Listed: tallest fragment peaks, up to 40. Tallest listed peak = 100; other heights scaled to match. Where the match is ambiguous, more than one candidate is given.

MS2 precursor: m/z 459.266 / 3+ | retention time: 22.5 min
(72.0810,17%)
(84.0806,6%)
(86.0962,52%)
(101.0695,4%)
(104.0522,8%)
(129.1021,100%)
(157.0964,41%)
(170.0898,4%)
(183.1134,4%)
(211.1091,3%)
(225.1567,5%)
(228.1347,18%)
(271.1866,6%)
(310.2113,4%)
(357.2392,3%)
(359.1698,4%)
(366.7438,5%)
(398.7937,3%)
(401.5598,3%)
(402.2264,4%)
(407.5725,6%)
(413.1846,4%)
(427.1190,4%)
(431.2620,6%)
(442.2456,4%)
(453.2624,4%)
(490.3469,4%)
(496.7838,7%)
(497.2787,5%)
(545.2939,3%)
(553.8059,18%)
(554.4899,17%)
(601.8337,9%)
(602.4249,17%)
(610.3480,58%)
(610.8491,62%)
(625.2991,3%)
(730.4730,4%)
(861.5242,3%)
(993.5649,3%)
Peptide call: GVLNMMQITIKK, confident
PTMs: none; Formula: C60H110N16O16S2; Monoisotopic mass: 1374.7727 Da; Share of listed intensity explained: 82%; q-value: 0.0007; Precursor neutral mass: 1374.776 Da; Residues whose order the peaks leave open: G1-V2, I8-K12
Annotated peaks: 602.42 [y5], 730.47 [y6], 861.52 [y7], 431.26 [y7++], 496.78 [y8++], 553.81 [y9++], 610.35 [y10++], 157.10 [b2], 545.29 [y9-NH3++], 601.83 [y10-NH3++], 129.10 [a2], 453.26 [precursor-H2O+++], 228.13 [internal LN], 72.08 [imm. V], 84.08 [imm. K-NH3], 86.10 [imm. L/I], 101.07 [imm. Q], 104.05 [imm. M], 610.85 [y10++ M+1]

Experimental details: Digestion protease: trypsin. How were the ions fragmented? By CID.